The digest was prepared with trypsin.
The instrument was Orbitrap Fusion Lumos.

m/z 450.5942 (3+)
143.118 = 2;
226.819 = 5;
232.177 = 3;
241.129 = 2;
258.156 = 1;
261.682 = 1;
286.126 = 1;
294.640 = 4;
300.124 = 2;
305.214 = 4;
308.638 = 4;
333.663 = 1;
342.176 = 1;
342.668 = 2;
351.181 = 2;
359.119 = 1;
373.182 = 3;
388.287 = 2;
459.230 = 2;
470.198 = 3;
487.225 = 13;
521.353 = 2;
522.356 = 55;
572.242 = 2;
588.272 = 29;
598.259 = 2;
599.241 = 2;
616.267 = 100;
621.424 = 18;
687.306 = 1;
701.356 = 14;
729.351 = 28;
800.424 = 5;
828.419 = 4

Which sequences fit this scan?
TRDNEIVAK(tmtpro) (99%)

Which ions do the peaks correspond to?
616.267 (b5); 522.356 (y2); 588.272 (a5); 729.351 (b6); 621.424 (y3); 701.356 (a6); 487.225 (b4); 800.424 (a7); 305.214 (intact tag); 828.419 (b7); 308.638 (b5^2+); 470.198 (b4-NH3); 373.182 (b3); 599.241 (b5-NH3); 241.129 (b2-NH3); 459.230 (a4); 598.259 (b5-H2O); 300.124 (b5-NH3^2+); 261.682 (y2^2+); 258.156 (b2); 359.119 (internal DNE)

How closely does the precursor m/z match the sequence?
The mass error is -2.0 ppm, as the calculated m/z is 450.5951.